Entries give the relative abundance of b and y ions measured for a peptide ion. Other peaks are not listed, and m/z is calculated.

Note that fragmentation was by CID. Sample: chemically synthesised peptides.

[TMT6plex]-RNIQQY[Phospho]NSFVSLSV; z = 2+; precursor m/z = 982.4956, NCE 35
[386.271, 2] (b1),
[500.314, 3] (b2),
[613.398, 12] (b3),
[657.314, 9] (b8++),
[730.848, 25] (b9++),
[738.403, 1] (y7),
[741.457, 10] (b4),
[780.382, 100] (b10++),
[823.898, 16] (b11++),
[852.446, 2] (y8),
[869.515, 8] (b5),
[880.440, 15] (b12++),
[923.956, 27] (b13++),
[1095.476, 1] (y9),
[1112.545, 4] (b6),
[1223.534, 1] (y10),
[1226.588, 5] (b7),
[1313.620, 2] (b8),
[1351.593, 1] (y11),
[1460.688, 5] (b9),
[1559.757, 6] (b10)

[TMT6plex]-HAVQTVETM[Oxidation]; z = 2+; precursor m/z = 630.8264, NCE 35
[267.101, 44] (y2),
[333.200, 3] (b4++),
[367.229, 4] (b1),
[383.724, 9] (b5++),
[396.144, 16] (y3),
[433.258, 6] (b6++),
[438.266, 7] (b2),
[495.212, 8] (y4),
[497.780, 27] (b7++),
[537.335, 29] (b3),
[548.303, 40] (b8++),
[596.260, 11] (y5),
[665.393, 29] (b4),
[724.318, 10] (y6),
[766.441, 21] (b5),
[823.387, 2] (y7),
[865.509, 100] (b6),
[894.424, 2] (y8),
[994.552, 81] (b7),
[1095.600, 17] (b8)

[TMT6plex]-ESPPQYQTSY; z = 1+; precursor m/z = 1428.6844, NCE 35
[446.245, 5] (b2),
[543.298, 1] (b3),
[768.409, 19] (b5),
[886.394, 7] (y7),
[931.472, 24] (b6),
[983.447, 100] (y8),
[1059.531, 38] (b7),
[1070.479, 19] (y9),
[1160.578, 20] (b8),
[1247.611, 19] (b9)

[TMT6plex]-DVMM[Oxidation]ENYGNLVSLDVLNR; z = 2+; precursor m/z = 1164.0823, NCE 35
[345.197, 62] (b1),
[402.246, 12] (y3),
[444.266, 21] (b2),
[501.314, 100] (y4),
[514.809, 8] (y9++),
[575.306, 25] (b3),
[616.341, 42] (y5),
[722.341, 12] (b4),
[729.425, 8] (y6),
[738.894, 12] (y13++),
[803.415, 21] (y14++),
[816.457, 100] (y7),
[851.384, 42] (b5),
[915.526, 46] (y8),
[942.453, 4] (y16++),
[965.427, 33] (b6),
[991.987, 12] (y17++),
[1028.610, 88] (y9),
[1128.490, 58] (b7),
[1142.653, 79] (y10),
[1185.512, 12] (b8),
[1199.674, 71] (y11),
[1299.555, 25] (b9),
[1362.738, 50] (y12),
[1412.639, 25] (b10),
[1476.781, 46] (y13),
[1511.707, 50] (b11),
[1598.739, 8] (b12),
[1605.823, 21] (y14),
[1711.823, 4] (b13),
[1752.859, 4] (y15),
[1826.850, 58] (b14),
[1883.899, 12] (y16),
[1925.919, 4] (b15),
[1982.967, 29] (y17)